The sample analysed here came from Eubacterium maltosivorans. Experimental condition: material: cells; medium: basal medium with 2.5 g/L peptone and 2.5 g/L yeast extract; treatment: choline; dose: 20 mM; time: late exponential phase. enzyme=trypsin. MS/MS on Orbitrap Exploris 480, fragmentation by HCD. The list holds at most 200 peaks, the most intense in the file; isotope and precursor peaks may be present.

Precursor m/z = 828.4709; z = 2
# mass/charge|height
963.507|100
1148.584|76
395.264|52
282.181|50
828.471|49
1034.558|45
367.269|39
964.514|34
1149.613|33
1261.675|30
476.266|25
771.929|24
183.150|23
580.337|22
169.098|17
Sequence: IPALLNAPAGYVTVEK
Probability: 0.90
Other contenders: none
Modified residues: none | Formula: C77H126N18O22 | Intensity explained: 91% | Bonds covered: 7 of 15 | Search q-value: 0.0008 | Order taken from the database: P2-A3, P8-V12, T13-K16
Ions assigned:
m/z 476.266: y4
m/z 963.507: y9
m/z 1034.558: y10
m/z 1148.584: y11
m/z 1261.675: y12
m/z 771.929: y15 2+
m/z 282.181: b3
m/z 395.264: b4
m/z 183.150: a2
m/z 367.269: a4
m/z 828.471: precursor 2+
m/z 169.098: internal PA
m/z 964.514: y9 M+1